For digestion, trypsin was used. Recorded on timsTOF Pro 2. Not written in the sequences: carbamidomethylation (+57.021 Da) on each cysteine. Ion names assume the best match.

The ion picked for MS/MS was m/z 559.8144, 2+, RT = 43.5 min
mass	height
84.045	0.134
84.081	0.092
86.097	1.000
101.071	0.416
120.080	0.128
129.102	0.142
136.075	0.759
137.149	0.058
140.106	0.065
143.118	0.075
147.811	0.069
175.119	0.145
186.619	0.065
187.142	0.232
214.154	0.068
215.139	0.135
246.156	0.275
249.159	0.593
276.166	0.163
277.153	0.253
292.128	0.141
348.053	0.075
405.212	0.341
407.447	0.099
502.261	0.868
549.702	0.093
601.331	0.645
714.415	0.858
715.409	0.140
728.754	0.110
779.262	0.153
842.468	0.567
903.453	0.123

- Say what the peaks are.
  {"175.119": "y1 +R", "276.166": "y2 +T", "502.261": "y4 +PE", "601.331": "y5 +V", "842.468": "y7 +QI", "277.153": "b2 +LY", "405.212": "b3 +Q", "714.415": "b6 +IVP", "249.159": "a2", "292.128": "internal YQ", "84.045": "immonium E-H2O", "86.097": "immonium L/I", "101.071": "immonium Q", "136.075": "immonium Y"}

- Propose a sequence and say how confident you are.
  LYQIVPETR [99%]